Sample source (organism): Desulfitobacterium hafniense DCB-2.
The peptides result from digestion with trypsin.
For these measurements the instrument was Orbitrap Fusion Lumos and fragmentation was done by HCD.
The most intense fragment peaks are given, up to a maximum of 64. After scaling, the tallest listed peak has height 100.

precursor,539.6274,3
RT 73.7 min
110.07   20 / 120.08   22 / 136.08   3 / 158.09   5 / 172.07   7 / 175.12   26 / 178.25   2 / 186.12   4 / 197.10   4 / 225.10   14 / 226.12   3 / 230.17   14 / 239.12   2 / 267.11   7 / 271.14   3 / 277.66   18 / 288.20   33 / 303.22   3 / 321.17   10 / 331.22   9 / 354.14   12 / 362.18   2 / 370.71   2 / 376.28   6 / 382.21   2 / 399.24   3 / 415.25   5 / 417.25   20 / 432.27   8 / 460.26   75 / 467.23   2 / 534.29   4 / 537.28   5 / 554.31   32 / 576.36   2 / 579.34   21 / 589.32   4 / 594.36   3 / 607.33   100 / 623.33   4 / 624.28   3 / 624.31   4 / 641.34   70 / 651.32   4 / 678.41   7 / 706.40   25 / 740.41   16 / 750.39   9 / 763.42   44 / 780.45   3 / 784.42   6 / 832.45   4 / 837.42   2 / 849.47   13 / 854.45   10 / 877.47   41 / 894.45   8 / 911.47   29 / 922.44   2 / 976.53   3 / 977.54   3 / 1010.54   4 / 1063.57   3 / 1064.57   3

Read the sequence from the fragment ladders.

Given a precursor m/z of 539.6274 and a charge of 3+, the neutral mass equals 1615.860 Da.

Stepping through the y ions from the C-terminus, beginning from water plus a proton (19.018):
y1 175.12: +156.10 = R
y2 288.20: +113.08 = L/I
y3 417.25: +129.05 = E
y4 554.31: +137.06 = H
y5 641.34: +87.03 = S
y6 740.41: +99.07 = V
y7 854.45: +114.04 = N
y8 911.47: +57.02 = G
y9 1010.54: +99.07 = V
Last y ion to MH+: 606.33 = a gap that this step does not resolve

Series: b; read from: N-terminus; start: a proton (1.007):
b1 331.22: +330.21 = T with the terminal +229.16
b2 460.26: +129.04 = E
b3 607.33: +147.07 = F
b4 706.40: +99.07 = V
b5 763.42: +57.02 = G
b6 877.47: +114.05 = N
b7 976.53: +99.06 = V
b8 1063.57: +87.04 = S

The spectrum is assigned to [TMT6plex]-TEFVGNVSHELR, calculated mass 1615.852 Da. The ladders do not distinguish L from I.

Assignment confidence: high
Matched peaks:
* 175.12 = y1+
* 288.20 = y2+
* 417.25 = y3+
* 554.31 = y4+
* 277.66 = y4++
* 641.34 = y5+
* 321.17 = y5++
* 740.41 = y6+
* 370.71 = y6++
* 854.45 = y7+
* 911.47 = y8+
* 1010.54 = y9+
* 331.22 = b1+
* 460.26 = b2+
* 607.33 = b3+
* 706.40 = b4+
* 763.42 = b5+
* 877.47 = b6+
* 976.53 = b7+
* 1063.57 = b8+
* 158.09 = y1-NH3+
* 399.24 = y3-H2O+
* 537.28 = y4-NH3+
* 623.33 = y5-H2O+
* 624.31 = y5-NH3+
* 837.42 = y7-NH3+
* 894.45 = y8-NH3+
* 589.32 = b3-H2O+
* 303.22 = a1+
* 432.27 = a2+
* 579.34 = a3+
* 678.41 = a4+
* 849.47 = a6+
* 172.07 = internal-GN
* 197.10 = internal-SH-CO
* 225.10 = internal-SH
* 239.12 = internal-HE-CO
* 267.11 = internal-HE
* 271.14 = internal-VGN
* 354.14 = internal-SHE
* 467.23 = internal-SHEL
* 110.07 = imm H
* 120.08 = imm F
* 230.17 = cleaved tag
* 977.54 = b7+ isotope
* 1064.57 = b8+ isotope